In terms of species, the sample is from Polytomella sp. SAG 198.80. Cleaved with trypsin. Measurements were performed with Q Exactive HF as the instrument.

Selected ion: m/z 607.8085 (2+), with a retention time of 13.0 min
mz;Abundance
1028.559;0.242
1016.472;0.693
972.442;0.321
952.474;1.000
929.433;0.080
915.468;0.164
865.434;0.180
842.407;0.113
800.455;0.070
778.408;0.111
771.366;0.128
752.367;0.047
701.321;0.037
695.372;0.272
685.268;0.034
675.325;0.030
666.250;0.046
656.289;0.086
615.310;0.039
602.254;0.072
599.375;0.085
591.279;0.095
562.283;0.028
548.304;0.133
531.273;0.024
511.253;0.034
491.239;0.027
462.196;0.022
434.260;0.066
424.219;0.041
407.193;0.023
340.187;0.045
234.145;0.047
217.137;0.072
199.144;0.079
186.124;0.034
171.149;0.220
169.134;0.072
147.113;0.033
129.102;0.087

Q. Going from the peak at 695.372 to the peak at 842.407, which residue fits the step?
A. They sit 147.035 apart, and that matches methionine (M) with oxidation (residue mass 147.035).

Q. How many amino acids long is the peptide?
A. It has 11 residues.

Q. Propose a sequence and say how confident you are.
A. VVSSM(ox)FNTVSK (prob. 0.99)

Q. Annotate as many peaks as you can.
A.
y1-18	129.102
y1	147.113
a2	171.149
b2	199.144
y2	234.145
y4	434.260
y5-17	531.273
y5	548.304
y6	695.372
y7-64	778.408
y7	842.407
y8	929.433
y9-64	952.474
y9	1016.472

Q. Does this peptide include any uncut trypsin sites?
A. No missed cleavages.

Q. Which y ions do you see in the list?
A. y1, y2, y4, y5, y6, y7, y8 and y9.